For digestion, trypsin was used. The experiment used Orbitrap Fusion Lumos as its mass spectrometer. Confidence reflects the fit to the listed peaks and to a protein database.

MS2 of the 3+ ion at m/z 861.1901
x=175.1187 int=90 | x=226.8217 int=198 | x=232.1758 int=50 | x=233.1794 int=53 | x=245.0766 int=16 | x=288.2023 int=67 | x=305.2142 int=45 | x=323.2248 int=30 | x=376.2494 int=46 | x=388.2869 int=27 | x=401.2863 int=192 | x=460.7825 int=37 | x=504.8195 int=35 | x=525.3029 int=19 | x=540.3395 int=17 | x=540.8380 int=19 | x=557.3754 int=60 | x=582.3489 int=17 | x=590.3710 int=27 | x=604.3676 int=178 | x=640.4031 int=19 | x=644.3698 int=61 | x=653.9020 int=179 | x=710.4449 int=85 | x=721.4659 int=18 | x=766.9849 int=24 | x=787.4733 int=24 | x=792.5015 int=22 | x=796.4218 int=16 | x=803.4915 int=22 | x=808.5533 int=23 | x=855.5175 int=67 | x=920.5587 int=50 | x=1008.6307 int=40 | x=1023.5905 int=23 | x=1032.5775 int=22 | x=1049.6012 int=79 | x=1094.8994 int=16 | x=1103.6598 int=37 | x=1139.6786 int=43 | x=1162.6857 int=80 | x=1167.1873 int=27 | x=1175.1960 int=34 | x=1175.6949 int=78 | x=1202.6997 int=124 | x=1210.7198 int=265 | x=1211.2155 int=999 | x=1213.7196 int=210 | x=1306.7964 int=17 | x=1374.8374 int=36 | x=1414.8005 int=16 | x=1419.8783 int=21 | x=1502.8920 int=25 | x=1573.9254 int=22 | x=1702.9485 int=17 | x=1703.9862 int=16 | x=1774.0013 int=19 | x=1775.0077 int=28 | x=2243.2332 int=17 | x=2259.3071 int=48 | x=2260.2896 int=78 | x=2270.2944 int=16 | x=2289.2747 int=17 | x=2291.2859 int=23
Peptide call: (tmtpro)-AK(tmtpro)AEAQVIIEQANK(tmtpro)R
Assignment confidence: very strong, 99%
Formula: C95[13C]21H200N26[15N]6O32
Calculated monoisotopic mass: 2580.5533 Da
Error: -1.9 ppm
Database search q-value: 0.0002
Neutral mass: 2580.548 Da
Order taken from the database: A3-E4, N13-K14
Fragment ions:
y(1)	175.1187
y(3)	721.4659
y(4)	792.5015
y(5)	920.5587
y(5)²⁺	460.7825
y(6)	1049.6012
y(6)²⁺	525.3029
y(7)	1162.6857
y(9)	1374.8374
y(10)	1502.8920
y(11)	1573.9254
y(11)²⁺	787.4733
y(13)	1774.0013
y(14)²⁺	1103.6598
b(1)	376.2494
b(2)	808.5533
b(4)	1008.6307
b(4)²⁺	504.8195
b(5)²⁺	540.3395
b(6)²⁺	604.3676
b(7)	1306.7964
b(7)²⁺	653.9020
b(8)	1419.8783
b(8)²⁺	710.4449
b(9)²⁺	766.9849
y(6)-NH3	1032.5775
precursor-NH3³⁺	855.5175
tag ion	305.2142
b(5)²⁺ isotope	540.8380
y(13) isotope	1775.0077